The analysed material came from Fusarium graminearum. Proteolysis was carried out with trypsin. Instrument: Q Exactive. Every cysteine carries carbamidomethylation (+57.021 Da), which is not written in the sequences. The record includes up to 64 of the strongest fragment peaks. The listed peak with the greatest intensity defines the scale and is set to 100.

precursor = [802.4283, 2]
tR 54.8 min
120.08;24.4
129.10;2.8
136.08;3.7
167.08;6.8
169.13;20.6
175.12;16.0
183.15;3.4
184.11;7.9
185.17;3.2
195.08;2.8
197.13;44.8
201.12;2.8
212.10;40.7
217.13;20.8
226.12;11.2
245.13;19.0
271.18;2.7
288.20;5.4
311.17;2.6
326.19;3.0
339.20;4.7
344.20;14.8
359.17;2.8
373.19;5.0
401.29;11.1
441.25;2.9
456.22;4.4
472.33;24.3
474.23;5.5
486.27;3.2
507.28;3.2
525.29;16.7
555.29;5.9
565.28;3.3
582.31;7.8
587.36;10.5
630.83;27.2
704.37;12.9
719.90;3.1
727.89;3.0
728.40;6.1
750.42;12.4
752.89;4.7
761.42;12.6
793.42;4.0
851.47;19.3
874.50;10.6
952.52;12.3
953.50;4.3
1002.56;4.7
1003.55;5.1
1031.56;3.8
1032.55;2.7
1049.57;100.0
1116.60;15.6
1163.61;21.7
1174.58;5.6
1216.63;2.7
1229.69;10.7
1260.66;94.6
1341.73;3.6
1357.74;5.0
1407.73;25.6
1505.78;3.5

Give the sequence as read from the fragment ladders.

In neutral form, the 2+ precursor at m/z 802.4283 has a mass of 1602.842 Da.

y-ion series, C-terminus onward, starting at 19.018 (water plus a proton):
y1 175.12: +156.10 = R
y2 288.20: +113.08 = L/I
y3 401.29: +113.09 = L/I
y4 472.33: +71.04 = A
y5 587.36: +115.03 = D
y6 750.42: +163.06 = Y
y7 851.47: +101.05 = T
y8 952.52: +101.05 = T
y9 1049.57: +97.05 = P
y10 1163.61: +114.04 = N
y11 1260.66: +97.05 = P
y12 1407.73: +147.07 = F
Going from the last y ion to the whole peptide (MH+): 196.12 = a gap that may be P + V (this step gives no order)

b series, N-terminal residue first, counted from a proton (1.007):
b2 197.13: +196.12 = a gap that may be P + V (this step gives no order)
b3 344.20: +147.07 = F
b4 441.25: +97.05 = P
b5 555.29: +114.04 = N

So far the sequence reads <gap 196.12>FPNPTTYDALLR, with masses in place of the unread parts. L is written for L/I.

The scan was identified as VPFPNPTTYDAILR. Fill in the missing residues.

- VP: calculated 196.121, observed 196.12
The whole peptide comes to 1602.841 Da, against 1602.842 measured.

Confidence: 99%
Fragment assignments:
| m/z | ion |
|---|---|
| 120.08 | immonium F |
| 136.08 | immonium Y |
| 169.13 | a2 |
| 175.12 | y1 |
| 184.11 | internal-PN-CO |
| 197.13 | b2 |
| 212.10 | internal-PN |
| 271.18 | y2-NH3 |
| 288.20 | y2 |
| 326.19 | b3-H2O |
| 344.20 | b3 |
| 359.17 | internal-FPN |
| 401.29 | y3 |
| 441.25 | b4 |
| 456.22 | internal-PFPN |
| 472.33 | y4 |
| 525.29 | y9++ |
| 555.29 | b5 |
| 582.31 | y10++ |
| 587.36 | y5 |
| 630.83 | y11++ |
| 704.37 | y12++ |
| 750.42 | y6 |
| 752.89 | y13++ |
| 793.42 | precursor-H2O++ |
| 851.47 | y7 |
| 952.52 | y8 |
| 1031.56 | y9-H2O |
| 1049.57 | y9 |
| 1163.61 | y10 |
| 1260.66 | y11 |
| 1407.73 | y12 |
Likely also present: FPQLNQISTGDLLR (2+, m/z 801.44): b2 245.13, b3 373.19, b4 486.27, y7 761.42, y8 874.50, y9 1002.56, y10 1116.60, y11 1229.69, y12 1357.74